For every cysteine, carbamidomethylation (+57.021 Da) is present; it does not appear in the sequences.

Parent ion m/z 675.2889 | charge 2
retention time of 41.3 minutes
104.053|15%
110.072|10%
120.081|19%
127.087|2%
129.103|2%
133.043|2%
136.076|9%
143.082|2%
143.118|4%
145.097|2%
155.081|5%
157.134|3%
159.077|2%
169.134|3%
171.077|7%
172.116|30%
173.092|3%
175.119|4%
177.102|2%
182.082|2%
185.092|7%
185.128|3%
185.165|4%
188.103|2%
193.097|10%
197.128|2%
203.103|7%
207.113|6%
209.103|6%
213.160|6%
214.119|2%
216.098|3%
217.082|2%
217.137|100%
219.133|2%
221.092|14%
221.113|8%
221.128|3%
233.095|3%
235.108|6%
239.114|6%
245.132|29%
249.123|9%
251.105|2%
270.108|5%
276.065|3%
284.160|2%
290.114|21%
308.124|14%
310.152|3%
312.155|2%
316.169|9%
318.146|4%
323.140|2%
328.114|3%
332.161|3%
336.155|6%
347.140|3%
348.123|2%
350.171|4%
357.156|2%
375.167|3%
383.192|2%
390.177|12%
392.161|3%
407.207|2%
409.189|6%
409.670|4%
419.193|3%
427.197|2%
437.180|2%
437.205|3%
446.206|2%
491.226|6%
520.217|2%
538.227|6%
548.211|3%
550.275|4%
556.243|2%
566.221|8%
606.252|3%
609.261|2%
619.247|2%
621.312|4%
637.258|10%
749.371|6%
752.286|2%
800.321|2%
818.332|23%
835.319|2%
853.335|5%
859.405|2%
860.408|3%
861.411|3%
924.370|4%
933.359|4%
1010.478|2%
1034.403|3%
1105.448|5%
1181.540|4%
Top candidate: MIATDPDDTHAY
ID confidence: 99%
Modified residues: none
Formula: C57H84N14O22S
Monoisotopic mass: 1348.5605 Da
Mass error: +2.0 ppm
Backbone bonds with an ion: 8 of 11
From protein: Collagen alpha-1(XII) chain (COL12A1, Q99715)
Location: 1345-1356
Organism: Homo sapiens
Measured neutral mass: 1348.563 Da
Peptide ends: one end was not made by the enzyme
Stretches of unproven order: M1-I2, P6-D7, H10-A11
Peak annotations:
imm. M 104.053
imm. H 110.072
imm. Y 136.076
y1 182.082
a2 217.137
y2-H2O 235.108
b2 245.132
internal THA 310.152
b3 316.169
internal DPD 328.114
y3 390.177
y7(2+) 409.670
y4 491.226
internal PDDTH 566.221
y5 606.252
internal PDDTHA 637.258
y7-H2O 800.321
y7 818.332
y8 933.359
y9 1034.403
y10 1105.448

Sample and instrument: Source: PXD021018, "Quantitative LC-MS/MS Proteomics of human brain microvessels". Sample from Homo sapiens. Sample details: material: brain microvessels; extract: tryptic peptides (FASP). The proteins had been digested by trypsin. The instrument was Q Exactive HF, and the fragmentation method was HCD.